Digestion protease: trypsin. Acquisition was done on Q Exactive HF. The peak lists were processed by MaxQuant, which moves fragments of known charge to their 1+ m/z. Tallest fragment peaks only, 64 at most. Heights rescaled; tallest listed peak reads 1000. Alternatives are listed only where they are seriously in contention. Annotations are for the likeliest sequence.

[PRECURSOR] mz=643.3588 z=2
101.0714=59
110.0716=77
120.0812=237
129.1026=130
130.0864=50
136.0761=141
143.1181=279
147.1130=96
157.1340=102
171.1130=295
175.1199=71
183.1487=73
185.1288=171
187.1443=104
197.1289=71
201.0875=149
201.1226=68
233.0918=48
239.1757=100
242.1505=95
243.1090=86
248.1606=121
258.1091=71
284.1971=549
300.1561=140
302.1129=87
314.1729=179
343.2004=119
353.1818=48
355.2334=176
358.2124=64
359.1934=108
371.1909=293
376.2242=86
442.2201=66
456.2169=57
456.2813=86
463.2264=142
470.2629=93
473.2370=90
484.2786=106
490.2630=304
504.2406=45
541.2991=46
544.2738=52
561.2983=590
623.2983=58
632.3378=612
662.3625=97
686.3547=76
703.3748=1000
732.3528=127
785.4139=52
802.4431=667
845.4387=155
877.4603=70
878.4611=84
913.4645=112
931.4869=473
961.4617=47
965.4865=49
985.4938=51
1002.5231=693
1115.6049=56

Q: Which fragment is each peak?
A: 147.11 [y1], 248.16 [y2], 490.26 [y4], 561.30 [y5], 632.34 [y6], 703.37 [y7], 802.44 [y8], 931.49 [y9], 1002.52 [y10], 1115.60 [y11], 171.11 [b2], 284.20 [b3], 355.23 [b4], 484.28 [b5], 129.10 [y1-H2O], 130.09 [y1-NH3], 358.21 [y3-H2O], 359.19 [y3-NH3], 473.24 [y4-NH3], 544.27 [y5-NH3], 686.35 [y7-NH3], 785.41 [y8-NH3], 985.49 [y10-NH3], 143.12 [a2], 456.28 [a5], 157.13 [internal IA-CO], 185.13 [internal IA], 201.09 [internal AE], 242.15 [internal VAA], 243.11 [internal NQ], 300.16 [internal AEV], 314.17 [internal IAE], 371.19 [internal AEVA], 101.07 [immonium Q]

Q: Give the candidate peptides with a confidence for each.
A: GLIAEVAAANQTK
Estimated confidence: 0.99